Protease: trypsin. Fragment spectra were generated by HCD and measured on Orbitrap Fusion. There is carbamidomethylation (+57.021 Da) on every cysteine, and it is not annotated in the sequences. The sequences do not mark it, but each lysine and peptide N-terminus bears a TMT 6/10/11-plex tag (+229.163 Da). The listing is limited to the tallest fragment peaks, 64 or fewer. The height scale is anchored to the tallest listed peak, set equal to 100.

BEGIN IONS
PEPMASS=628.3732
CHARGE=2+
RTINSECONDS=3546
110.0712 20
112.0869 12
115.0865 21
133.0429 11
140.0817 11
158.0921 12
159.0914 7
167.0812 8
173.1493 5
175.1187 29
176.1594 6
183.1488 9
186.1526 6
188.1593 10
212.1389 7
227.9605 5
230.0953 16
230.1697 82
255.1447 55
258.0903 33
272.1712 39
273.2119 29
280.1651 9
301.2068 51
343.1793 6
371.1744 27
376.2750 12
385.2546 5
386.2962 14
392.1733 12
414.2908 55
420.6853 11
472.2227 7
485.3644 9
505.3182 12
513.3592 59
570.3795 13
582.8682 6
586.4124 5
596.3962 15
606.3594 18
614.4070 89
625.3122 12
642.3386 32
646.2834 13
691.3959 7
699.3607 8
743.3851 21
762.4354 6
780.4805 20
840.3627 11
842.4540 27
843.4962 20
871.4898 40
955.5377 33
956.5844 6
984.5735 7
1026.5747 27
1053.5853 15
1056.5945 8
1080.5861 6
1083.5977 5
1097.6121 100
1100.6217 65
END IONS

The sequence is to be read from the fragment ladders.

The precursor is at m/z 628.3732, its charge is 2+, and its neutral mass is 1254.732 Da.

y series, reading in from the C-terminus, initial value water plus a proton (19.018):
y1 175.1187: +156.1009 = R
y2 272.1712: +97.0525 = P
y3 385.2546: +113.0834 = L/I
y5 642.3386: +257.0840 = tentatively C(+57.02) + P, or E + Q, order unknown
y6 743.3851: +101.0465 = T
y7 842.4540: +99.0689 = V
y8 955.5377: +113.0837 = L/I
Subtracting the last y ion from MH+: 300.20 = A with the terminal +229.16

b series | from N-terminus | start H+ (1.007):
b1 301.2068: +300.1995 = A with the terminal +229.16
b2 414.2908: +113.0840 = L/I
b3 513.3592: +99.0684 = V
b4 614.4070: +101.0478 = T
b6 871.4898: +257.0828 = tentatively C(+57.02) + P, or E + Q, order unknown
b7 984.5735: +113.0837 = L/I
Whole peptide (MH+, less water) minus the last b ion: 253.16 = tentatively P + R, order unknown

Together the steps give ALVT[257.0828]LPR, with each open stretch written as its mass. Each L may be isoleucine.

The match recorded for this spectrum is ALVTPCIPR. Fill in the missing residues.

257.0828: PC(+57.02), 257.083 by calculation
Total: 1254.732 Da calculated, 1254.732 Da from the precursor.

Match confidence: very high, 99%
What each peak is:
R-NH3 immonium	112.0869
C(cam) immonium	133.0429
y1-NH3	158.0921
y1	175.1187
int PC-CO	230.0953
cleaved tag	230.1697
y2-NH3	255.1447
int PC	258.0903
y2	272.1712
a1	273.2119
b1	301.2068
int PCI	371.1744
y3	385.2546
a2	386.2962
b2	414.2908
int TPCI	472.2227
a3	485.3644
b3	513.3592
a4	586.4124
b4-H2O	596.3962
b4	614.4070
y5-NH3	625.3122
y5	642.3386
y6	743.3851
y7	842.4540
a6	843.4962
b6	871.4898
y8	955.5377
a7	956.5844
b7	984.5735